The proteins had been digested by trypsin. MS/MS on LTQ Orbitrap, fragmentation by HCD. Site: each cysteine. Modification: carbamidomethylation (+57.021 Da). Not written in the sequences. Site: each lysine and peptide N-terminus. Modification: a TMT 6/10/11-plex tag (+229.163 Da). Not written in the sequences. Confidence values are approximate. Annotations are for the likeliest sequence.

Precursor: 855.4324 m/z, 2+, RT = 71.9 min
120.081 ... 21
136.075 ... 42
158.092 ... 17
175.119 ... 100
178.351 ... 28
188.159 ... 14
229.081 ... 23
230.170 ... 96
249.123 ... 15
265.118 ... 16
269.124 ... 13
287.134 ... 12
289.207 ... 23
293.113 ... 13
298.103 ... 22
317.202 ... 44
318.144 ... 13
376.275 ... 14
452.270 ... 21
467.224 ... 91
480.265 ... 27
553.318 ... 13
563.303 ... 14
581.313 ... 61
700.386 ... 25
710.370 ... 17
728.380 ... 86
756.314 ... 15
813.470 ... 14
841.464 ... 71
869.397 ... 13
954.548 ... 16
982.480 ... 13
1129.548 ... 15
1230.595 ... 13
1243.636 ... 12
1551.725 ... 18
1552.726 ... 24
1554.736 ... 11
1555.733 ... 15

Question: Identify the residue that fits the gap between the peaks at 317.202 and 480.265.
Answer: A residue mass of 163.063, that of tyrosine (Y), matches the observed gap of 163.063.

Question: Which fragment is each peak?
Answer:
ion	m/z
y1 +R	175.119
y3 +YE	467.224
y6 +SSD	756.314
y7 +I	869.397
y8 +L	982.480
y9 +F	1129.548
y10 +T	1230.595
b1 +S	317.202
b2 +Y	480.265
b3 +T	581.313
b4 +F	728.380
b5 +L	841.464
b6 +I	954.548
b9 +SSD	1243.636
y1-NH3	158.092
y2-NH3	287.134
b3-H2O	563.303
b4-H2O	710.370
a1	289.207
a2	452.270
a3	553.318
a4	700.386
a5	813.470
internal-TF	249.123
internal-YT	265.118
internal-YE	293.113
imm. F	120.081
imm. Y	136.075
tag ion	230.170

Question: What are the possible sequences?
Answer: SYTFLISSDYER
Confidence in the match: confident

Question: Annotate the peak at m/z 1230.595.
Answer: m/z 1230.595: y10, the last 10 residues (TFLISSDYER), charge 1+.

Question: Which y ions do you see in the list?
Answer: y1, y3, y6, y7, y8, y9 and y10.

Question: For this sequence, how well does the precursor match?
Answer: The theoretical m/z is 855.4328, which gives an error of -0.5 ppm.